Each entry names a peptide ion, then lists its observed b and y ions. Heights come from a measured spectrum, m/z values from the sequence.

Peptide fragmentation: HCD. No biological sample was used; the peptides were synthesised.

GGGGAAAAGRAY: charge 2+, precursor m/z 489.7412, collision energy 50
(608.315,100) "y6"
(537.278,94) "y5"
(679.352,76) "y7"
(115.050,68) "b2"
(172.072,66) "b3"
(229.093,56) "b4"
(466.241,46) "y4"
(253.118,35) "y2"
(182.081,30) "y1"
(300.130,30) "b5"
(750.389,14) "y8"
(340.180,11) "y7^2"
(409.219,11) "y3"
(371.167,7) "b6"
(807.411,5) "y9"
(864.432,2) "y10"

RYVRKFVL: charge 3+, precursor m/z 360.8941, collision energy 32
(352.222,100) "b5^2"
(425.756,66) "b6^2"
(132.102,58) "y1"
(288.174,32) "b4^2"
(320.172,17) "b2"
(419.240,14) "b3"
(575.341,11) "b4"
(475.290,10) "b7^2"

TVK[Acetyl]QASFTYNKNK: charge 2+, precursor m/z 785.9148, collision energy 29
(685.857,100) "y11^2"
(1072.542,71) "y9"
(1001.505,53) "y8"
(1200.601,49) "y10"
(371.229,48) "b3"
(1370.706,23) "y11"
(261.156,22) "y2"
(767.405,22) "y6"
(201.123,20) "b2"
(914.473,20) "y7"
(503.294,17) "y4"
(499.287,14) "b4"
(666.357,14) "y5"
(570.325,12) "b5"
(389.251,10) "y3"
(1182.579,9) "b10"
(147.113,3) "y1"
(735.391,3) "y12^2"

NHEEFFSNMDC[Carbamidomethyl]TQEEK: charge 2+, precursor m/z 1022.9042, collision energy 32
(252.109,100) "b2"
(381.152,43) "b3"
(510.194,32) "b4"
(1241.477,27) "y10"
(657.263,23) "b5"
(794.335,22) "y6"
(1388.546,19) "y11"
(1535.614,16) "y12"
(804.331,14) "b6"
(909.362,13) "y7"
(276.155,12) "y2"
(634.304,12) "y5"
(1005.406,11) "b8"
(1154.445,11) "y9"
(1664.657,11) "y13"
(147.113,10) "y1"
(533.257,9) "y4"
(1040.402,9) "y8"
(1793.699,9) "y14"
(405.198,8) "y3"
(965.883,7) "y15^2"
(891.363,5) "b7"
(1136.447,5) "b9"
(1251.474,5) "b10"
(1512.552,2) "b12"
(1640.610,2) "b13"
(885.330,1) "b14^2"

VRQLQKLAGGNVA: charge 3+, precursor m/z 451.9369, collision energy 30
(583.344,100) "b11^2"
(625.378,34) "b5"
(497.319,13) "b4"
(526.322,11) "b10^2"
(469.301,9) "b8^2"
(632.878,8) "b12^2"
(753.473,7) "b6"
(189.123,6) "y2"
(433.782,6) "b7^2"
(256.177,5) "b2"
(384.235,5) "b3"
(866.557,4) "b7"
(497.811,2) "b9^2"
(937.594,1) "b8"

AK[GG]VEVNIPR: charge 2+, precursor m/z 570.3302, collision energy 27
(826.478,100) "y7"
(727.410,48) "y6"
(272.172,26) "y2"
(314.182,23) "b2"
(413.251,17) "b3"
(534.812,15) "y8^2"
(598.367,13) "y5"
(499.299,11) "y4"
(868.489,11) "b7"
(385.256,7) "y3"
(542.293,6) "b4"
(175.119,4) "y1"
(641.362,4) "b5"
(755.405,2) "b6"

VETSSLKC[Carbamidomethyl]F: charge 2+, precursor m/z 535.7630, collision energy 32
(229.118,100) "b2"
(842.408,91) "y7"
(454.212,42) "y3"
(326.117,32) "y2"
(654.328,28) "y5"
(166.086,27) "y1"
(741.360,27) "y6"
(971.450,24) "y8"
(567.296,14) "y4"
(330.166,9) "b3"
(905.440,4) "b8"
(421.707,2) "y7^2"
(453.223,2) "b8^2"
(486.229,2) "y8^2"

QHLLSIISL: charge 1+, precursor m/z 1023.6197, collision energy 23
(805.493,100) "b7"
(692.409,50) "b6"
(892.525,39) "b8"
(492.293,23) "b4"
(379.209,16) "b3"
(579.325,15) "b5"
(758.502,7) "y7"
(266.125,6) "b2"

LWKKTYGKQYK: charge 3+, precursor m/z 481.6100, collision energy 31
(572.330,100) "y9^2"
(665.369,73) "y10^2"
(508.282,24) "y8^2"
(147.113,23) "y1"
(887.462,20) "y7"
(300.171,16) "b2"
(1015.557,16) "y8"
(623.351,15) "y5"
(438.235,14) "y3"
(786.414,11) "y6"
(310.176,8) "y2"
(648.859,7) "b10^2"
(566.330,5) "y4"
(393.711,4) "y6^2"
(503.298,4) "b8^2"
(567.327,4) "b9^2"
(312.179,2) "y5^2"
(329.208,2) "b5^2"
(439.250,2) "b7^2"
(410.739,1) "b6^2"
(556.361,1) "b4"

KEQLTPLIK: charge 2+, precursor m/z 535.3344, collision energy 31
(147.113,100) "y1"
(810.472,87) "b7"
(941.567,80) "y8"
(812.524,73) "y7"
(470.334,71) "y4"
(923.556,58) "b8"
(260.197,53) "y2"
(600.335,36) "b5"
(571.381,33) "y5"
(684.465,33) "y6"
(386.203,20) "b3"
(499.287,20) "b4"
(258.145,16) "b2"
(349.198,9) "b6^2"
(697.388,9) "b6"

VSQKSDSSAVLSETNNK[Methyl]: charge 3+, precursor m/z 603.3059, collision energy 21
(706.337,100) "y6"
(495.249,64) "b10^2"
(989.490,51) "b10"
(819.421,48) "y7"
(551.791,44) "b11^2"
(890.421,41) "b9"
(619.305,28) "y5"
(410.214,26) "y7^2"
(445.714,26) "b9^2"
(490.262,23) "y4"
(595.307,18) "b12^2"
(459.748,8) "y8^2"
(353.672,6) "y6^2"
(389.214,6) "y3"
(918.489,6) "y8"
(710.352,4) "b14^2"
(1102.574,4) "b11"
(659.828,3) "b13^2"
(187.108,2) "b2"
(811.405,2) "y15^2"
(854.921,2) "y16^2"
(275.171,1) "y2"
(732.352,1) "b7"

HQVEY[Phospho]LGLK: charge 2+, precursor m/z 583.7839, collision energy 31
(901.443,100) "y7"
(266.125,62) "b2"
(147.113,39) "y1"
(907.371,34) "b7"
(317.218,24) "y3"
(802.375,24) "y6"
(1020.455,18) "b8"
(737.265,17) "b5"
(673.332,16) "y5"
(430.302,14) "y4"
(260.197,12) "y2"
(365.193,11) "b3"
(850.349,9) "b6"
(494.236,8) "b4"
(1029.502,8) "y8"
(369.136,4) "b5^2"
(515.254,4) "y8^2"
(401.691,2) "y6^2"